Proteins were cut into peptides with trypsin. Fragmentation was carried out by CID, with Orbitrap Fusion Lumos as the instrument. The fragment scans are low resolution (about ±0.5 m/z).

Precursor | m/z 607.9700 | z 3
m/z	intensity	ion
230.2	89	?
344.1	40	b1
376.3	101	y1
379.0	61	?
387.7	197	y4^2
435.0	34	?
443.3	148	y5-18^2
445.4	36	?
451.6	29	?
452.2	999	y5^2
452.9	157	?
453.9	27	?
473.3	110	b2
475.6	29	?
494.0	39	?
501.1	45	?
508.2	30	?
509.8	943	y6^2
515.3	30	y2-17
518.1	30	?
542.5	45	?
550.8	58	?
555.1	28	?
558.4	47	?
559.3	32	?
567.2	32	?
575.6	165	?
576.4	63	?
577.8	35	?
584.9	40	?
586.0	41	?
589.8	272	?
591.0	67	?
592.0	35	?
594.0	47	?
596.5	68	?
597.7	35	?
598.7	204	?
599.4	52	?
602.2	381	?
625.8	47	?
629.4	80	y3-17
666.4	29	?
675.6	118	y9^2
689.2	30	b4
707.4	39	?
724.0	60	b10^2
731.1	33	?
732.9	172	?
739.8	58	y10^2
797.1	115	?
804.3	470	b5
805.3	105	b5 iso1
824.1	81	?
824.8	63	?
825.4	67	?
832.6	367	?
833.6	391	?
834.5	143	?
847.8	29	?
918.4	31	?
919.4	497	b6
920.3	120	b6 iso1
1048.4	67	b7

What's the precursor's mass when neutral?
1820.888 Da, calculated as (m/z − 1.00728) × 3.

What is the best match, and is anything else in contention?
[+229.1629]-NEESDDEQNRK[+229.1629]
Chance of being right: 99%

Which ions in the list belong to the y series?
y1, y4, y5, y6, y9 and y10.

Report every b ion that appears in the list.
b1, b2, b4, b5, b6, b7 and b10.